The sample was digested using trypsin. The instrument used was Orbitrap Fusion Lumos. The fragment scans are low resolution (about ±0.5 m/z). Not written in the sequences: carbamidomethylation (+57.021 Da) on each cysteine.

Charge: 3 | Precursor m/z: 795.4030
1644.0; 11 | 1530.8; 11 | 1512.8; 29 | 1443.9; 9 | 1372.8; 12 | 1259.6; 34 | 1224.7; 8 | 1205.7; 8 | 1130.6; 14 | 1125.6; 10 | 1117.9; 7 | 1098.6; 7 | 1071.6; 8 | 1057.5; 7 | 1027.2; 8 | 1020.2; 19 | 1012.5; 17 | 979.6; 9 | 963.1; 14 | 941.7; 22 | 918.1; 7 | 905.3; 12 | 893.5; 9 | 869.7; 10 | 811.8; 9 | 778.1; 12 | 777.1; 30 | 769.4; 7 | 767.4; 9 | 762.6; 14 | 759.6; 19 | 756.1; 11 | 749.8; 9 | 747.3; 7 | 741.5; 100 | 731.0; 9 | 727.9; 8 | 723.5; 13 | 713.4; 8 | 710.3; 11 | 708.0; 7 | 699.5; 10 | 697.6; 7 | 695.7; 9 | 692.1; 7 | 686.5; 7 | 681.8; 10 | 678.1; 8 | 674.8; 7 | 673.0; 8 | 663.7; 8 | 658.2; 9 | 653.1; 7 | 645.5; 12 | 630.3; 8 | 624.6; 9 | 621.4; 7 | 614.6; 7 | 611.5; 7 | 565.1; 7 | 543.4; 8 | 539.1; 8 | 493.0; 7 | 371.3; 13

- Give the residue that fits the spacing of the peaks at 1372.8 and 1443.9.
  That is a gap of 71.1, so it matches alanine (A) (residue mass 71.0).

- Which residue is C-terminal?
  R = arginine.

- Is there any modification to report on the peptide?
  Yes, this peptide carries acetylation on the N-terminus.

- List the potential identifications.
  * (ac)-SDTDDADVLRELASLPTIASPR (prob. 99%)

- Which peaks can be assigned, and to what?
  m/z 741.5: y7
m/z 1259.6: b11
m/z 1512.8: b14-H2O
m/z 941.7: y9
m/z 1020.2: y19 2+
m/z 1012.5: y10
m/z 762.6: y14 2+
m/z 1130.6: b10
m/z 371.3: y7 2+
m/z 723.5: y7-H2O
m/z 905.3: y17 2+
m/z 1372.8: b12
m/z 1530.8: b14
m/z 1644.0: b15
m/z 1125.6: y11
m/z 869.7: y16 2+
m/z 1443.9: b13
m/z 678.1: b12-H2O 2+
m/z 543.4: y5
m/z 713.4: b13-H2O 2+
m/z 621.4: b11-H2O 2+
m/z 1057.5: b20 2+

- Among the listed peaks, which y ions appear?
  y5, y7, y9, y10, y11, y14, y16, y17 and y19.